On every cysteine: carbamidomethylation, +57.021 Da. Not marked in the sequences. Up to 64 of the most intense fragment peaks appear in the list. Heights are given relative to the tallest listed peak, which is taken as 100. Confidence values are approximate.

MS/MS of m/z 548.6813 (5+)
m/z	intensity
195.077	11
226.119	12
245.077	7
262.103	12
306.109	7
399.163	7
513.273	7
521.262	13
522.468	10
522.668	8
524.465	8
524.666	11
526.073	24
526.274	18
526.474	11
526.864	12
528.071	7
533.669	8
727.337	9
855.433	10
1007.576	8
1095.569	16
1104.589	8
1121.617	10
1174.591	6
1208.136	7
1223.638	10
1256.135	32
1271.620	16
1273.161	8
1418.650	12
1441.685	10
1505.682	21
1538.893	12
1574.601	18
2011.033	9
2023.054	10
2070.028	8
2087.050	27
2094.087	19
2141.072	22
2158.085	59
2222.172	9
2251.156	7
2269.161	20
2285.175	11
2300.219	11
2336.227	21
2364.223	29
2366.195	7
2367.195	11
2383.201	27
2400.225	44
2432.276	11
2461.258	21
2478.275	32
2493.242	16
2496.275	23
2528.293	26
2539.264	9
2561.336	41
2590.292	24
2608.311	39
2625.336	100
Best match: NPQNKAARLQISM(ox)CQKKAKEHNE (99%)
Molecular formula: C112H191N39O37S2
Monoisotopic mass: 2738.3705 Da
Mass error: -0.1 ppm
Explained intensity: 64%
Cleavages seen: 13 of 22
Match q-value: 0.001
Species: Homo sapiens
Measured neutral mass: 2738.370 Da
Stretches of unproven order: N4-K5, A7-Q10, C14-K16, A18-E20, N22-E23
Interpreted peaks: 195.077 (b2-NH3), 226.119 (int. PQ), 245.077 (y2-NH3), 262.103 (y2), 399.163 (y3), 727.337 (y6), 855.433 (y7), 1104.589 (b10-NH3), 1121.617 (b10), 1256.135 (y21-NH3++), 1271.620 (y10), 1418.650 (y11), 1441.685 (y12-CH4SO), 1505.682 (y12), 2023.054 (y17-CH4SO), 2070.028 (y17-NH3), 2087.050 (y17), 2094.087 (y18-CH4SO), 2141.072 (y18-NH3), 2158.085 (y18), 2222.172 (y19-CH4SO), 2269.161 (y19-NH3), 2336.227 (y20-CH4SO), 2383.201 (y20-NH3), 2400.225 (y20), 2461.258 (b21-NH3), 2478.275 (b21), 2528.293 (y21), 2561.336 (y22-CH4SO), 2608.311 (y22-NH3), 2625.336 (y22)

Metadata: Sampled organism(s): Homo sapiens. Conditions of this sample: strain: HEK 293T cells (expression host); material: purified recombinant Sgk3 protein; extract: GluC digest. Digested with Glu-C. Spectra were acquired on Q Exactive. Where isotope peaks gave a fragment's charge, it was converted to its singly charged m/z.